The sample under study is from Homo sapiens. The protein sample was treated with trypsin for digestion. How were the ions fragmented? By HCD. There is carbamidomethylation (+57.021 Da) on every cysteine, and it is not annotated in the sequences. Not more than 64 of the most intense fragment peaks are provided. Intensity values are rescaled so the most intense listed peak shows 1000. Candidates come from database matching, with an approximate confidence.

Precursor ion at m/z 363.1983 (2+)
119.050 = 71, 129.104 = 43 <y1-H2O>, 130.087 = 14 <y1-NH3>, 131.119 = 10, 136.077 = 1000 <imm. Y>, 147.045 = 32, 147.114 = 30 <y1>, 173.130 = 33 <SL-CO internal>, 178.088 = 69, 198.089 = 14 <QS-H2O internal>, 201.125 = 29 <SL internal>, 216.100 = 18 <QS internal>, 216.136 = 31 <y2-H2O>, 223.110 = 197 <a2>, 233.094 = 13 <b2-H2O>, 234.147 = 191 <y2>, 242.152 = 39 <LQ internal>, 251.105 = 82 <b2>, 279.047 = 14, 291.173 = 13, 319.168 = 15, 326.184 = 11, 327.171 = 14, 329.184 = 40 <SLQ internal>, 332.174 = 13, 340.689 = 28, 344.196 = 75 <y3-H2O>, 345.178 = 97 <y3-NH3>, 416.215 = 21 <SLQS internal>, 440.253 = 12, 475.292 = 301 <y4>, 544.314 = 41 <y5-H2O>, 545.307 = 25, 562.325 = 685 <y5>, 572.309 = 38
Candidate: YSLQSK
Assignment confidence: very likely
Chemical formula: C32H52N8O11
Theoretical neutral mass: 724.3756 Da
Error: +8.9 ppm
Bond coverage: 4 of 5
Protein: Glypican-4 (GPC4, O75487)
Protein positions: 75-80
Organism: Homo sapiens
Observed mass: 724.382 Da